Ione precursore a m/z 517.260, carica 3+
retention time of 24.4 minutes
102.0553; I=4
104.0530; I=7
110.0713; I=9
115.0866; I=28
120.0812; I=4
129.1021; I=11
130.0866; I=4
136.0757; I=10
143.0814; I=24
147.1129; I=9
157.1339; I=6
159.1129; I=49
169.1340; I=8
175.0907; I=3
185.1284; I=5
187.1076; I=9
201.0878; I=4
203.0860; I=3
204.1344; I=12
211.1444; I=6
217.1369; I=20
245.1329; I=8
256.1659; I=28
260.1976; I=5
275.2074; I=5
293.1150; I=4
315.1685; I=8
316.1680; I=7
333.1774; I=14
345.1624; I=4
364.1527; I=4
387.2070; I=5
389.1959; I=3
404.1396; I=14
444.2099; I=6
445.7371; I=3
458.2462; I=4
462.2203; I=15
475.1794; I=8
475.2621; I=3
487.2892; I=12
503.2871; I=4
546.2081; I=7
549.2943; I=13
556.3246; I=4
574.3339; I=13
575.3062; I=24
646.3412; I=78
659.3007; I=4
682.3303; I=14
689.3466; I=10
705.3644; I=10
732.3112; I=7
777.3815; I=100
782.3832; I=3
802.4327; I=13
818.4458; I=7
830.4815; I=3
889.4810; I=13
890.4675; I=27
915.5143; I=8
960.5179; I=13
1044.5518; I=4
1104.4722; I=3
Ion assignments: 147.11 [y1] | 275.21 [y2] | 487.29 [y4] | 689.35 [y6] | 802.43 [y7] | 915.51 [y8] | 1044.55 [y9] | 143.08 [b2] | 129.10 [y1-H2O] | 130.09 [y1-NH3] | 187.11 [y3-NH3 2+] | 115.09 [a2] | 102.06 [E immonium] | 136.08 [Y immonium]
Putative peptide: AAEAYEILSDPDKK, probability 90%
Modified residues: none
Formula: C68H108N16O25
Calculated mass: 1548.7672 Da
Intensity explained: 19%
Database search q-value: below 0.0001
Source protein: Chaperone protein DnaJ (dnaJ, F0RHQ9)
Position in protein: 49-62
Order not fixed by the main ion series: E3-Y5, S9-D10, P11-D12

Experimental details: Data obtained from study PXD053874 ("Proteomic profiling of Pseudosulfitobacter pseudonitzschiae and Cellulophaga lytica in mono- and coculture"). The study's record names Cellulophaga lytica and Pseudosulfitobacter pseudonitzschiae. Recorded for this sample: material: cells from agar colonies; medium: RMAR agar (1.2% agar). The peptides come from proteins digested with trypsin. Run on Orbitrap Exploris 480, fragmented with HCD.